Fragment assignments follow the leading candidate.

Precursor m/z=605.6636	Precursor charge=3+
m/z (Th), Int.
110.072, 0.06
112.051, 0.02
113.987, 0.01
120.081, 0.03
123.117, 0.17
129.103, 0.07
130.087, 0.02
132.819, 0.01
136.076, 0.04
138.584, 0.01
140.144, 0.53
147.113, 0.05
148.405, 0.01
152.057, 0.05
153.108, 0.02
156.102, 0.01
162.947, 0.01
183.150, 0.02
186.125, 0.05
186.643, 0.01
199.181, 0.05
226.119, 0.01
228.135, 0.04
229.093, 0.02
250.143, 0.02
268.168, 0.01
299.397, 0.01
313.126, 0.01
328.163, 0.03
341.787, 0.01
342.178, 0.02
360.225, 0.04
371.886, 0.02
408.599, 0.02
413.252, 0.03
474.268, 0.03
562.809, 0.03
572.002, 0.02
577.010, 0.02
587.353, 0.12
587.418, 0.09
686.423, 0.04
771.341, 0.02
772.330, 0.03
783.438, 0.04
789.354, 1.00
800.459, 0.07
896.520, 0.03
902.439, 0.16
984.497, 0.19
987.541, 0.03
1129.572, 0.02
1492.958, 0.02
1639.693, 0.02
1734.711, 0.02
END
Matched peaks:
y(1) +K 147.11
y(3) +NV 360.23
y(4) +N 474.27
y(5) +L 587.35
y(6) +V 686.42
y(7) +N 800.46
b(7) 789.35
b(8) +L 902.44
b(10) +LN 1129.57
y(1)-H2O 129.10
y(1)-NH3 130.09
y(7)-NH3 783.44
y(8)-NH3 896.52
b(7)-H2O 771.34
b(7)-NH3 772.33
internal LN 228.14
internal NN 229.09
internal NNV 328.16
internal LNN 342.18
immonium F 120.08
Peptide: RFPSEGDLLNVLNNVK (confidence 0.99)
Elemental formula: C80H131N23O25 | Calculated monoisotopic mass: 1813.9686 Da | Error: +0.2 ppm | Cleavages seen: 8 of 15 | Neutral mass: 1813.969 Da | Stretches of unproven order: R1-D7, N14-V15

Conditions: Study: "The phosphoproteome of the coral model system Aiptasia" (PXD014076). The sample was obtained from Exaiptasia diaphana. The sample: material: whole anemones; extract: TiO2 phosphopeptide enrichment after high pH fractionation. Proteins were subjected to digestion with trypsin. Fragments with a clear isotope pattern were recalculated as singly charged ions.